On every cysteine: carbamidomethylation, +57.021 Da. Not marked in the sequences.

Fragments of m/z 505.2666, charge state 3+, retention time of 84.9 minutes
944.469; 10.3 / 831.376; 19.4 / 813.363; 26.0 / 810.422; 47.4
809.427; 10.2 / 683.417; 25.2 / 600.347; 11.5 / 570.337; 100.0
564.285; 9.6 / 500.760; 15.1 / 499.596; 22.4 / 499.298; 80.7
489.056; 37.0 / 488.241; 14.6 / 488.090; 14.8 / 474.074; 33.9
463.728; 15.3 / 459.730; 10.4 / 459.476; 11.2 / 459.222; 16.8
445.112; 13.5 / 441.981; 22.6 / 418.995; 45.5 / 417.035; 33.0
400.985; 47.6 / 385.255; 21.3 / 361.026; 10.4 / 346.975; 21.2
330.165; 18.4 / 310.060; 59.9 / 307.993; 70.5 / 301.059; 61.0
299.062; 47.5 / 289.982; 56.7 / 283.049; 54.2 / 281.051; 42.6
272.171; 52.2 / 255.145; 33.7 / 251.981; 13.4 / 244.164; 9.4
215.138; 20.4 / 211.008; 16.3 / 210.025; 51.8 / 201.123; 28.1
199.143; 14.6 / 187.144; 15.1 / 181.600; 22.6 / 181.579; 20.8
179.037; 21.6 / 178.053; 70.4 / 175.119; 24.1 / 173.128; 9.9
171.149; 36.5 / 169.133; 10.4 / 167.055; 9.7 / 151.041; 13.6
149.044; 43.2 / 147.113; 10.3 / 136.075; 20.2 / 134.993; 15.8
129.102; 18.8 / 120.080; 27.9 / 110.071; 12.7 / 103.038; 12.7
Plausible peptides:
#1 ITDIEN(+0.98)GSLANIPR, 0.90
Modified residues: deamidation on N6; Formula: C64H108N18O24; Mass error: -0.3 ppm; Share of listed intensity explained: 24%; Source protein: Asporin (ASPN, Q9BXN1); Protein's organism: Homo sapiens; Order not fixed by the main ion series: I1-T2, I4-S8
Identified fragments:
570.337  y5
499.298  y4
272.171  y2
255.145  y2-NH3
813.363  b8-H2O
683.417  y6
175.119  y1
385.255  y3
215.138  b2
831.376  b8
330.165  b3
187.144  a2

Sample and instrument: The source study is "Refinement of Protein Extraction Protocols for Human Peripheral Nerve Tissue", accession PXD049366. Sample origin: Homo sapiens. Sample conditions: material: sural nerve tissue, fresh frozen; extract: RIPA buffer then 8 M urea, Bullet Blender; dose: 600 µg tissue. Digestion protease: trypsin. Instrument and fragmentation method: Orbitrap Eclipse, HCD.